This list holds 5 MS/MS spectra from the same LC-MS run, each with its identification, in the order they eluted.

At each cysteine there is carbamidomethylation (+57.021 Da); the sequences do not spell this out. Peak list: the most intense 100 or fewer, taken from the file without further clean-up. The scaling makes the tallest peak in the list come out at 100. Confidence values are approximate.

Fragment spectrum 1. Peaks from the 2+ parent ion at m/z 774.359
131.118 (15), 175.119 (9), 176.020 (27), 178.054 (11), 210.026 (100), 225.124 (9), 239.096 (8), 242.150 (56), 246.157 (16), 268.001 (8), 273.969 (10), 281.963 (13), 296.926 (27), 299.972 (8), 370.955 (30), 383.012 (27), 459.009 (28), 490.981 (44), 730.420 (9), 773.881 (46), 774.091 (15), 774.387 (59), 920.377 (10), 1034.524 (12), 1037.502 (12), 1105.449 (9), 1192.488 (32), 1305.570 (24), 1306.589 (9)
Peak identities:
175.119: y1 +R
246.157: y2 +A
920.377: y8
1105.449: y10 +GQ
1192.488: y11 +S
1305.570: y12 +L
242.150: b2 +LQ
225.124: b2-NH3
Proposed sequence: LQLSGQTDNNDDAR picked at isotope +1
Certainty: 90%
Calculated mass: 1545.7019 Da
Bond coverage: 6 of 13
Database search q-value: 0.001

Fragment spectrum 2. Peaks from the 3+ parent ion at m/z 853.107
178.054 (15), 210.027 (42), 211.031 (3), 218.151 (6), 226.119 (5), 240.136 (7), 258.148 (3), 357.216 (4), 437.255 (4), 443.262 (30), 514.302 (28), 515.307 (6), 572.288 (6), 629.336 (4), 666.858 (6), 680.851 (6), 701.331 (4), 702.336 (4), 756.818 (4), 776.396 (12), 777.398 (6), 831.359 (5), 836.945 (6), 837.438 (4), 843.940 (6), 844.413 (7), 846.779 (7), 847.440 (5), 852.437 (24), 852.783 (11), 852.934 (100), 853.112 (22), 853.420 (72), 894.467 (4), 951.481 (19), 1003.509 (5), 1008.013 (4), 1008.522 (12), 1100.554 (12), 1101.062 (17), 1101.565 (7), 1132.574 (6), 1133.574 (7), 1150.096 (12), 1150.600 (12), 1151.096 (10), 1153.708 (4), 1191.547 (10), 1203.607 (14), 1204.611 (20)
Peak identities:
437.255: y3 +VYR
836.945: y14^2
951.481: y16^2 +DN
1008.013: y17^2 +I
1100.554: y19^2 +GQ
1150.096: y20^2 +V
258.148: b2 +EK
357.216: b3 +V
240.136: b2-H2O
846.779: precursor-H2O^3
852.783: precursor^3
853.112: precursor^3 M+1
1008.522: y17^2 M+1
1101.062: y19^2 M+1
1101.565: y19^2 M+2
1150.600: y20^2 M+1
1151.096: y20^2 M+2
Proposed sequence: EKVGQIDNPDITEVNRPVDVYR picked at isotope +1
Certainty: 90%
Calculated mass: 2555.2980 Da
Bond coverage: 6 of 21
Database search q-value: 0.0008

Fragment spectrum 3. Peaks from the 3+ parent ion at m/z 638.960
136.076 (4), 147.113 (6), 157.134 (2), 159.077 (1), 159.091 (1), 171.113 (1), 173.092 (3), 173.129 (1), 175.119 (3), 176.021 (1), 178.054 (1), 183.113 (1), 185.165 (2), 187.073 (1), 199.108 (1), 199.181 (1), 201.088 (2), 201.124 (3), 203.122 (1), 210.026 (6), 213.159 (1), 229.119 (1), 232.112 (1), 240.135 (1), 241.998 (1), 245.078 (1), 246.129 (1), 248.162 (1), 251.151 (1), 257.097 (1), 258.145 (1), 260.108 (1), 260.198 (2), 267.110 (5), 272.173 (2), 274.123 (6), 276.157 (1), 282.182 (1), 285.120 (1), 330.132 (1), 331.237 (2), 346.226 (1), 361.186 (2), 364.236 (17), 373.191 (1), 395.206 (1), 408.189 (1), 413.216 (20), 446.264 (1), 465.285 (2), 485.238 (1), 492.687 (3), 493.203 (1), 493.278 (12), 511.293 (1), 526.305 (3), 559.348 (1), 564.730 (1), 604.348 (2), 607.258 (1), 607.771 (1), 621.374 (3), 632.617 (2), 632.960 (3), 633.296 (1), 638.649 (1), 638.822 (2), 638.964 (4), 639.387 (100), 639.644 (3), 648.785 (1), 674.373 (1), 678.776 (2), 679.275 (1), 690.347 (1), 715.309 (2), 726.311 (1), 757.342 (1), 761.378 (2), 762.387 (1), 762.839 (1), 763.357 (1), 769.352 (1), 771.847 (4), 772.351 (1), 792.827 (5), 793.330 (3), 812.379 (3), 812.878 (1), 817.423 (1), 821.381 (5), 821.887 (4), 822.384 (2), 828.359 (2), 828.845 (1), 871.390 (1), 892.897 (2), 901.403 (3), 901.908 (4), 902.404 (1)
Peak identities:
147.113: y1 +K
260.198: y2 +L
331.237: y3 +A
446.264: y4 +D
559.348: y5 +I
674.373: y6 +D
715.309: y13^2
771.847: y14^2 +L
821.381: y15^2 +V
901.403: y16^2 +C
274.123: b2 +LC
373.191: b3 +V
762.839: y14-H2O^2
812.379: y15-H2O^2
892.897: y16-NH3^2
246.129: a2
632.960: precursor-H2O^3
638.964: precursor^3
240.135: internal-SGL-H2O
258.145: internal-SGL
633.296: precursor-H2O^3 M+1
772.351: y14^2 M+1
812.878: y15-H2O^2 M+1
821.887: y15^2 M+1
822.384: y15^2 M+2
901.908: y16^2 M+1
902.404: y16^2 M+2
Proposed sequence: LCVLDETDSGLDIDALK with a calcium ion in place of two protons (+37.947 Da); the site is not settled
Certainty: 90%

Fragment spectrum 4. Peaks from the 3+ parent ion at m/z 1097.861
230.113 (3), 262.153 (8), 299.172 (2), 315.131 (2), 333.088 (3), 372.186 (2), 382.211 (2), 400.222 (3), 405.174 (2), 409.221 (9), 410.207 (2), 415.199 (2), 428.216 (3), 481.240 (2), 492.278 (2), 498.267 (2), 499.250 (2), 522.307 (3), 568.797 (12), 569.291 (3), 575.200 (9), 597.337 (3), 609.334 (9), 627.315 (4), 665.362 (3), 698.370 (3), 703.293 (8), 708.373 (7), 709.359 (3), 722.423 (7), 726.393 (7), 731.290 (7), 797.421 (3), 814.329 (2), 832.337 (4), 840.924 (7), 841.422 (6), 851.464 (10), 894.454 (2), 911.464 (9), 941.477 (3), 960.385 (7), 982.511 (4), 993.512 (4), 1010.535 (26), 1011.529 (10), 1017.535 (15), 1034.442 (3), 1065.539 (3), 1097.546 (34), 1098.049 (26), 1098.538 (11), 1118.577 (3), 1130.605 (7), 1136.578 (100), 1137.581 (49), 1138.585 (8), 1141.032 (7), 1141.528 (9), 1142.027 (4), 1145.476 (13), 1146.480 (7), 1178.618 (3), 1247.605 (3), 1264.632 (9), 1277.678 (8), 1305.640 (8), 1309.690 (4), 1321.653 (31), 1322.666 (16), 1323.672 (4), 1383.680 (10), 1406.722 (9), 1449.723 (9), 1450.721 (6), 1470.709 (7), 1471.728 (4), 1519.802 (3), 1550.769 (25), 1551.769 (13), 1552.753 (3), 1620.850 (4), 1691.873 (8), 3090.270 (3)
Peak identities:
262.153: y2 +SR
409.221: y3 +F
522.307: y4 +L
609.334: y5 +S
722.423: y6 +L
851.464: y7 +E
982.511: y8 +M
1136.578: y10 +PG
568.797: y10^2
1264.632: y11 +Q
1321.653: y12 +G
1449.723: y13 +Q
1550.769: y14 +T
1141.032: y21^2
315.131: b4
428.216: b5 +I
499.250: b6 +A
627.315: b7 +Q
726.393: b8 +V
797.421: b9 +A
911.464: b11 +GG
1010.535: b12 +V
1178.618: b14 +PA
1118.577: y10-H2O
1247.605: y11-NH3
410.207: b5-H2O
481.240: b6-H2O
708.373: b8-H2O
709.359: b8-NH3
993.512: b12-NH3
230.113: a3
400.222: a5
299.172: internal-AQV
333.088: internal-CDG
575.200: internal-PAMCD
1137.581: y10 M+1
1138.585: y10 M+2
1141.528: y21^2 M+1
1142.027: y21^2 M+2
1322.666: y12 M+1
1323.672: y12 M+2
1450.721: y13 M+1
1551.769: y14 M+1
Proposed sequence: EAGGIAQVAGGVPAMCDGVTQGQPGMELSLFSR picked at isotope +1
Certainty: 99%
Calculated mass: 3289.5530 Da
Bond coverage: 21 of 32
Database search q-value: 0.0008

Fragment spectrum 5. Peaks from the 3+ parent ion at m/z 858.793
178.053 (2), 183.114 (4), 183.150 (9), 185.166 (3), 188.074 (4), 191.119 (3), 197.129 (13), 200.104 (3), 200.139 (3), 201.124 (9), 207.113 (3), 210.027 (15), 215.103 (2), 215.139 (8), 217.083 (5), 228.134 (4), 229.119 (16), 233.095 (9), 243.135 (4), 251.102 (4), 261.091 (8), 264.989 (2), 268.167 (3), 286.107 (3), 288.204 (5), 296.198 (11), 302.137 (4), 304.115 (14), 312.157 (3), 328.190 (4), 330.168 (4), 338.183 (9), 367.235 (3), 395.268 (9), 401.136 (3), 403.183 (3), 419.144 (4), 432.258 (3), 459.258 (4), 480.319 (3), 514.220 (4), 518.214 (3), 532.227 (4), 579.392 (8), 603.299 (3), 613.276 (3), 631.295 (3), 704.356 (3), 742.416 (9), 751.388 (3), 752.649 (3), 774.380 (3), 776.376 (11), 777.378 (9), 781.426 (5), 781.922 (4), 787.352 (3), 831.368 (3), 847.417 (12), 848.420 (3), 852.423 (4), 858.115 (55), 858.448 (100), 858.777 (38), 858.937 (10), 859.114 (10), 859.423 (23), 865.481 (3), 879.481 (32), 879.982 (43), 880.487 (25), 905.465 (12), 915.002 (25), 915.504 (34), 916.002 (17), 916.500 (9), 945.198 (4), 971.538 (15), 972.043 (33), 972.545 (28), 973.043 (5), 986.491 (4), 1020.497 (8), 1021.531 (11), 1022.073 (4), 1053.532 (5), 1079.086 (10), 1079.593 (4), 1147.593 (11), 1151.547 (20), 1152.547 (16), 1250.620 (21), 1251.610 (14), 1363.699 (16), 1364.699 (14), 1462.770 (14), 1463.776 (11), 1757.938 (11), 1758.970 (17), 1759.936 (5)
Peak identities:
432.258: y4
905.465: y8
1020.497: y9 +D
1151.547: y10 +M
1250.620: y11 +V
1363.699: y12 +L
1462.770: y13 +V
781.426: y14^2 +V
1757.938: y16 +PV
879.481: y16^2
915.002: y17^2 +A
971.538: y18^2 +I
229.119: b2 +LD
330.168: b3 +T
532.227: b5 +SD
631.295: b6 +V
312.157: b3-H2O
514.220: b5-H2O
613.276: b6-H2O
201.124: a2
603.299: a6
268.167: internal-APV
286.107: internal-DTS-H2O
296.198: internal-PVV
302.137: internal-SDV
304.115: internal-DTS
328.190: internal-DVI
367.235: internal-APVV
395.268: internal-PVVV
403.183: internal-TSDV
419.144: internal-DTSD
781.922: y14^2 M+1
879.982: y16^2 M+1
880.487: y16^2 M+2
915.504: y17^2 M+1
916.002: y17^2 M+2
916.500: y17^2 M+3
972.043: y18^2 M+1
972.545: y18^2 M+2
973.043: y18^2 M+3
1152.547: y10 M+1
1364.699: y12 M+1
1463.776: y13 M+1
Proposed sequence: LDTSDVIAPVVVLVMDKDTESLGR picked at isotope +2
Certainty: 99%
Calculated mass: 2571.3466 Da
Bond coverage: 14 of 23
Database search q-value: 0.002

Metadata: The enzyme used for digestion was trypsin. The instrument was Q Exactive.